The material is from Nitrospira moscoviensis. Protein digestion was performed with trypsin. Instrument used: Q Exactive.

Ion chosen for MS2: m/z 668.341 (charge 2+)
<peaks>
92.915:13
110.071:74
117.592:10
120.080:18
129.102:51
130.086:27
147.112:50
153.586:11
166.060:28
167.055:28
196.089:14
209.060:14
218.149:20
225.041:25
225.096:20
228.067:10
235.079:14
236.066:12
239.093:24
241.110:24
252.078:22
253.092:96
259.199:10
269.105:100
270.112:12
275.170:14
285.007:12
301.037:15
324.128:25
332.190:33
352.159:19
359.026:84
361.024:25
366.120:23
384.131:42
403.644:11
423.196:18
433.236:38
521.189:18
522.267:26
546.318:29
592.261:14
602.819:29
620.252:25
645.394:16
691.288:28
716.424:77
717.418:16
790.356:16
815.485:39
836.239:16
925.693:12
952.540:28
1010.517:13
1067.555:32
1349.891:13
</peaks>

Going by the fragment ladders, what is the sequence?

The precursor, m/z 668.341 with charge state 2+, has neutral mass 1334.667 Da.

y ions read from the C-terminal end; the starting point is water plus a proton (19.018):
y1 147.112: +128.094 = K
y2 218.149: +71.037 = A
y3 275.170: +57.021 = G
y4 332.190: +57.020 = G
y5 433.236: +101.046 = T
y6 546.318: +113.082 = L/I
y7 645.394: +99.076 = V
y8 716.424: +71.030 = A
y9 815.485: +99.061 = V
y10 952.540: +137.055 = H
y11 1067.555: +115.015 = D
MH+ minus the last y ion: 268.12 = a gap that this step does not resolve

Start at 1.007 (a proton) and follow the b series from the N-terminus:
b2 269.105: +268.098 = a gap that could be H + M
b3 384.131: +115.026 = D
b4 521.189: +137.058 = H
b5 620.252: +99.063 = V
b6 691.288: +71.036 = A
b7 790.356: +99.068 = V

Sequence with mass gaps: <gap 268.098>DHVAVLTGGAK. L = Leu or Ile.

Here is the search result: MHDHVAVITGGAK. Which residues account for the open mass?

268.098 = MH (calculated 268.099)
The peptide's calculated mass is 1334.677 Da.

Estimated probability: 0.99
Fragment assignments: imm H at 110.071 | y1-H2O at 129.102 | y1-NH3 at 130.086 | y1 at 147.112 | y2 at 218.149 | internal HD-CO at 225.096 | a2 at 241.110 | internal HD at 253.092 | b2 at 269.105 | y3 at 275.170 | y4 at 332.190 | internal DHV at 352.159 | b3-H2O at 366.120 | b3 at 384.131 | internal DHVA at 423.196 | y5 at 433.236 | b4 at 521.189 | y6 at 546.318 | a5 at 592.261 | y12 2+ at 602.819 | b5 at 620.252 | y7 at 645.394 | b6 at 691.288 | y8 at 716.424 | b7 at 790.356 | y9 at 815.485 | y10 at 952.540 | y11 at 1067.555